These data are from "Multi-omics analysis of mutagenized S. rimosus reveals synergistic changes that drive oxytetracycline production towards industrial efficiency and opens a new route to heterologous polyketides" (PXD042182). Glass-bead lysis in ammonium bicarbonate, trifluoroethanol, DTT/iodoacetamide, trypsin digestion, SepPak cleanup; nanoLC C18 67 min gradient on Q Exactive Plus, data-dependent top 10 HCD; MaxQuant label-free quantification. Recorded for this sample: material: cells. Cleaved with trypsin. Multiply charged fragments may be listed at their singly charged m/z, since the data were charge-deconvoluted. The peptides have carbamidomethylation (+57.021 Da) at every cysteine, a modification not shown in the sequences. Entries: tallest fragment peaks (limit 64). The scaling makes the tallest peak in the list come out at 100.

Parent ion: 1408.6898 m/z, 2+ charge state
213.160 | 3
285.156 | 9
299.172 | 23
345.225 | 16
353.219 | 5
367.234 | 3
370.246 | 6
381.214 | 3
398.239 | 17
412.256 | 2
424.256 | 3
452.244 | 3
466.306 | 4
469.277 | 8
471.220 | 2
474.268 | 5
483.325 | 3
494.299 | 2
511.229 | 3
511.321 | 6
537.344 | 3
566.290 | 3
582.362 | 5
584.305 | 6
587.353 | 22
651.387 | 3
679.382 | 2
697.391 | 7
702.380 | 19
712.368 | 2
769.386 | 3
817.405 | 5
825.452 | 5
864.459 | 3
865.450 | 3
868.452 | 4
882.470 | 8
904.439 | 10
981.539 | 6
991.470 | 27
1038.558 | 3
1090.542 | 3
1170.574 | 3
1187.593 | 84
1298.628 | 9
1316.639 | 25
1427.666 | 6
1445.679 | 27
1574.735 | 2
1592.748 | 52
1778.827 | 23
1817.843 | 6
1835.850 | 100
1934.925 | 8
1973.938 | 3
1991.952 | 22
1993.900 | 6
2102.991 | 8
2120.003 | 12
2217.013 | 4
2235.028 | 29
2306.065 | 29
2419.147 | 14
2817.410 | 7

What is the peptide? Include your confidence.
- IGQVLADQGVGWFEEPVSSDDLEGLR (secure)

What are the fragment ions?
213.16 int VL | 285.16 int GQV | 299.17 b3 | 345.23 y3 | 370.25 a4 | 381.21 b4-NH3 | 398.24 b4 | 412.26 int QVLA | 474.27 y4 | 494.30 b5-NH3 | 511.32 b5 | 582.36 b6 | 587.35 y5 | 679.38 b7-H2O | 697.39 b7 | 702.38 y6 | 817.41 y7 | 825.45 b8 | 864.46 b9-H2O | 865.45 b9-NH3 | 882.47 b9 | 904.44 y8 | 981.54 b10 | 991.47 y9 | 1038.56 b11 | 1090.54 y10 | 1170.57 y11-NH3 | 1187.59 y11 | 1298.63 y12-H2O | 1316.64 y12 | 1427.67 y13-H2O | 1445.68 y13 | 1574.74 y14-H2O | 1592.75 y14 | 1778.83 y15 | 1817.84 y16-H2O | 1835.85 y16 | 1934.93 y17 | 1973.94 y18-H2O | 1991.95 y18 | 2120.00 y19 | 2217.01 y20-H2O | 2235.03 y20 | 2306.07 y21 | 2419.15 y22

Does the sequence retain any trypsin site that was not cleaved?
Count: 0.

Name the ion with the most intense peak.
That peak, m/z 1835.850, is y16: the last 16 residues (GWFEEPVSSDDLEGLR), charge 1+.